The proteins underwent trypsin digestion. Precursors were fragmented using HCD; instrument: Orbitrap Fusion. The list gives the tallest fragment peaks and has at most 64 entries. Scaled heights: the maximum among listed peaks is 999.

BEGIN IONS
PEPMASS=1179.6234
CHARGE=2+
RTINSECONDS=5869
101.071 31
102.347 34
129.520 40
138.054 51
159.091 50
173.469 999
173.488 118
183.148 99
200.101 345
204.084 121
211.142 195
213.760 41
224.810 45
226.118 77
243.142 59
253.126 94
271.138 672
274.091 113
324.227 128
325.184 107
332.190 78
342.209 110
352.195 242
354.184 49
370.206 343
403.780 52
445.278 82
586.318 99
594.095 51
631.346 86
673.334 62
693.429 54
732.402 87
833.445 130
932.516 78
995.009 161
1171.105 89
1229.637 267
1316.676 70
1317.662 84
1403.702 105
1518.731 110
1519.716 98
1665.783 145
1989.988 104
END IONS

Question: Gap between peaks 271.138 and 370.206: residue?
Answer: Difference 99.068, in line with valine (V) (residue mass 99.068).

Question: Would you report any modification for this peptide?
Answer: The answer is no.

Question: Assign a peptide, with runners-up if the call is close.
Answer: QAAVPLIFDSSPAEVTTWLNAK (confidence 0.99)

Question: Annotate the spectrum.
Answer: 101.071 (a1), 159.091 (imm W), 183.148 (PL-CO internal), 200.101 (b2), 211.142 (PL internal), 243.142 (a3), 253.126 (b3-H2O), 271.138 (b3), 324.227 (PLI internal), 332.190 (y3), 342.209 (a4), 352.195 (b4-H2O), 370.206 (b4), 445.278 (y4), 586.318 (PLIFD internal), 631.346 (y5), 693.429 (b7), 732.402 (y6), 833.445 (y7), 932.516 (y8), 995.009 (y18^2), 1171.105 (precursor-NH3^2), 1229.637 (y11), 1316.676 (y12), 1403.702 (y13), 1518.731 (y14), 1665.783 (y15)

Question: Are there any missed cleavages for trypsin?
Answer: No site was missed.